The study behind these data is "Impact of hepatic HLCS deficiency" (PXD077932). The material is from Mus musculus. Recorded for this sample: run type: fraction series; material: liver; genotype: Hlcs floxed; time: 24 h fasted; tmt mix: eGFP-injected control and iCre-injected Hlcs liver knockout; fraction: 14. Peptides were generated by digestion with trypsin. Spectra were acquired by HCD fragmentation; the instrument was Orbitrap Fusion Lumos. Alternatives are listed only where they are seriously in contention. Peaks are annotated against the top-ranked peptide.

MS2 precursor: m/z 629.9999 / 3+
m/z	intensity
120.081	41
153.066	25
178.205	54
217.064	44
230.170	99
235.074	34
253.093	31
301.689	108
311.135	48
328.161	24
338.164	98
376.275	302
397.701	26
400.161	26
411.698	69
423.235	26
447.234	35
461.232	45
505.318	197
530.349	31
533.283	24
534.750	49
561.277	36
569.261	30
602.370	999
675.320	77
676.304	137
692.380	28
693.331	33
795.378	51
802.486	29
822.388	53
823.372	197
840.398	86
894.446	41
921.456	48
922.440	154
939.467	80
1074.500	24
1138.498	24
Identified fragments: 376.275 is y1+ +K[TMT6plex]; 505.318 is y2+ +E; 602.370 is y3+ +P; 301.689 is y3++; 802.486 is y5+ +SL; 328.161 is b3+ +QAQ; 693.331 is b6+ +LHD; 840.398 is b7+ +F; 939.467 is b8+ +V; 311.135 is b3-NH3+; 423.235 is b4-H2O+; 561.277 is b5-NH3+; 675.320 is b6-H2O+; 676.304 is b6-NH3+; 338.164 is b6-H2O++; 822.388 is b7-H2O+; 823.372 is b7-NH3+; 411.698 is b7-H2O++; 921.456 is b8-H2O+; 922.440 is b8-NH3+; 461.232 is b8-H2O++; 534.750 is b9-H2O++; 217.064 is int. M[Oxidation]S-H2O; 235.074 is int. M[Oxidation]S; 253.093 is int. HD; 400.161 is int. HDF; 120.081 is F immonium; 230.170 is tag ion
Peptide call: QAQLHDFVM[Oxidation]SLPEK[TMT6plex]
Estimated confidence: very strong, 99%
Elemental formula: C81[13C]4H135N20[15N]O25S
Error: +0.8 ppm
Explained intensity: 89%
Cleavages seen: 8 of 13
Stretches of unproven order: Q1-Q3, L4-D6, S10-L11